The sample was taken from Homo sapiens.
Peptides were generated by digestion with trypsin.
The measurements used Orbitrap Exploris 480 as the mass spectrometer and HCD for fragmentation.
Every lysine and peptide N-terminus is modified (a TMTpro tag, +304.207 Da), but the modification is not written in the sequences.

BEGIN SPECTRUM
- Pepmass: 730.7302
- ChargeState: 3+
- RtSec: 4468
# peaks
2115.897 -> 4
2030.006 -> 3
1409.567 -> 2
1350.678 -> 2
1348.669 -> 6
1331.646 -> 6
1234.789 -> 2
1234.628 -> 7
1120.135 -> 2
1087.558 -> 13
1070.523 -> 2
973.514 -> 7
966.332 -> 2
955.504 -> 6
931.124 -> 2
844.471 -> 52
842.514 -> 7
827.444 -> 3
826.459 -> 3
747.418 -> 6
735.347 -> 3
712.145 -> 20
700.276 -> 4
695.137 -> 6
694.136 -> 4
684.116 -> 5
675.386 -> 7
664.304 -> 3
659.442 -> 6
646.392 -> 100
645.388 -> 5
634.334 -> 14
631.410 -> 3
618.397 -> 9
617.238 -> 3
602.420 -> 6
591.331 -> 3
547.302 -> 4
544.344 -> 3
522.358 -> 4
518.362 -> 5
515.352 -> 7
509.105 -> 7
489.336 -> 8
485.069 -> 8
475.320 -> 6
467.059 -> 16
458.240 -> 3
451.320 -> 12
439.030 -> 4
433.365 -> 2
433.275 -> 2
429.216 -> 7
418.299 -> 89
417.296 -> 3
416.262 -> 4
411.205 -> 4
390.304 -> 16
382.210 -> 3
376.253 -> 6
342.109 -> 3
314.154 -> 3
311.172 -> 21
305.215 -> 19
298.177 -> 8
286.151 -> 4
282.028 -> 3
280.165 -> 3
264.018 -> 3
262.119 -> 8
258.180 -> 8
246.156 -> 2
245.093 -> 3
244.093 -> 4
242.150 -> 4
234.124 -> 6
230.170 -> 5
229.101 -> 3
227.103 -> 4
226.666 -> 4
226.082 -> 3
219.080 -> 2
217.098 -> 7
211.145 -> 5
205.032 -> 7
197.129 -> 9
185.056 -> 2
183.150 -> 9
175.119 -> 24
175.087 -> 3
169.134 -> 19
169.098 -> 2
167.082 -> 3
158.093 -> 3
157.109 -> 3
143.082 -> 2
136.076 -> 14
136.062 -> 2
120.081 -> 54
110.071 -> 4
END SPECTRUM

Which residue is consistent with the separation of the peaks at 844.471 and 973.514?
Gap 129.043: glutamate (E), residue mass 129.043.

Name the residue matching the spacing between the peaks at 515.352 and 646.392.
The two peaks differ by 131.040; this matches methionine (M), residue mass 131.040.

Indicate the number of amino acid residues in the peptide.
16 amino acid residues.

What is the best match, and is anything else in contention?
IPMPVNFNEPLSMLQR (almost certain, 99%)

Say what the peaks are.
646.392 = b(3); 418.299 = b(1); 120.081 = imm. F; 844.471 = y(7); 175.119 = y(1); 311.172 = internal PVN; 305.215 = cleaved tag; 169.134 = internal PV-CO; 390.304 = a(1); 634.334 = y(5); 1087.558 = y(9); 618.397 = a(3); 197.129 = internal PV; 183.150 = internal PL-CO; 262.119 = internal NF; 298.177 = internal PLS; 1234.628 = y(10); 515.352 = b(2); 842.514 = b(5); 429.216 = internal PLSM; 973.514 = y(8); 747.418 = y(6); 1331.646 = y(11)-NH3; 1348.669 = y(11); 955.504 = y(8)-H2O; 234.124 = internal NF-CO; 211.145 = internal PL; 242.150 = internal LQ; 244.093 = internal NE; 547.302 = y(4); 286.151 = y(2)-NH3; 227.103 = internal EP; 416.262 = y(3); 280.165 = internal PLS-H2O; 229.101 = internal PM; 458.240 = internal PVNF; 827.444 = y(7)-NH3; 157.109 = y(1)-H2O; 826.459 = y(7)-H2O; 158.093 = y(1)-NH3; 226.082 = internal NE-H2O; 219.080 = internal SM; 1070.523 = y(9)-NH3

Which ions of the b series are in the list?
b1, b2, b3 and b5.